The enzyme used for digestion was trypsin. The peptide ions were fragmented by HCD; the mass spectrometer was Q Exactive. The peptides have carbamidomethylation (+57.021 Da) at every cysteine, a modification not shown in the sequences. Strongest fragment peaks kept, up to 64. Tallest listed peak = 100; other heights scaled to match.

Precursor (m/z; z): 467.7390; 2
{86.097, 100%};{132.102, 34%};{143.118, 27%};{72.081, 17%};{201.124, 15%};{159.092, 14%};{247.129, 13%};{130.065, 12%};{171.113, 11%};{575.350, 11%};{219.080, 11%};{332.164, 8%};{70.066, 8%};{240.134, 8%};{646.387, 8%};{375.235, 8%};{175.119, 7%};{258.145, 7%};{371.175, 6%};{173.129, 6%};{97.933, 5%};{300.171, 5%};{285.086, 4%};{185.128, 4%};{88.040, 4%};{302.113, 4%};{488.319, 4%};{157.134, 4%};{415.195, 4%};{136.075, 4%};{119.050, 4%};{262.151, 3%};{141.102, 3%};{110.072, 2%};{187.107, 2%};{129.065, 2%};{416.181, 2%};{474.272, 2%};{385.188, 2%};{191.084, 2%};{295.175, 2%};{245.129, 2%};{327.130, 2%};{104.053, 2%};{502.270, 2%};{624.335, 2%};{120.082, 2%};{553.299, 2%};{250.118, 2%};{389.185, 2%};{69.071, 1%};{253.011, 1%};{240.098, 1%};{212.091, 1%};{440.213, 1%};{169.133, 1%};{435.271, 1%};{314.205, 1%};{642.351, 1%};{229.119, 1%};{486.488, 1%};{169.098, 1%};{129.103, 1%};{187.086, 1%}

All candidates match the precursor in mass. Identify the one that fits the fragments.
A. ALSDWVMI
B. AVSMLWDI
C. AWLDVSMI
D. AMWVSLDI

The answer is B, AVSMLWDI.

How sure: 0.99
Ion assignments: 72.08: immonium V | 86.10: immonium L/I | 88.04: immonium D | 104.05: immonium M | 132.10: y1 | 143.12: a2 | 159.09: immonium W | 169.10: int VS-H2O | 171.11: b2 | 187.11: int VS | 191.08: int SM-CO | 219.08: int SM | 229.12: y2-H2O | 240.13: b3-H2O | 247.13: y2 | 258.15: b3 | 300.17: int LW | 302.11: int WD | 332.16: int SML | 371.18: b4-H2O | 389.19: b4 | 415.20: y3-H2O | 474.27: a5 | 502.27: b5